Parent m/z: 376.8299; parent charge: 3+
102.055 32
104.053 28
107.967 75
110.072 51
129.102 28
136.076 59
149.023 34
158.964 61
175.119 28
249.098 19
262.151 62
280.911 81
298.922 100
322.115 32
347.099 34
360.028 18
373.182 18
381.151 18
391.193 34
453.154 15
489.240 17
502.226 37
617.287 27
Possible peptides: {"NEHMPEESR": "very high"}
Modifications: none; Elemental formula: C44H69N15O18S; Bonds covered: 5 of 8; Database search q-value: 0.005; Order not shown by the fragments: N1-H3, P5-E6
Annotation: {"y1": 175.119, "y2": 262.151, "y3": 391.193, "y5": 617.287, "b3": 381.151, "y3-H2O": 373.182, "y4-H2O": 502.226, "immonium E": 102.055, "immonium M": 104.053, "immonium H": 110.072}

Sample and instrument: The biological source of the sample is Rattus norvegicus. Experimental condition: method: nanoLC-MS/MS, data-dependent acquisition, label-free. Proteins were cut into peptides with trypsin.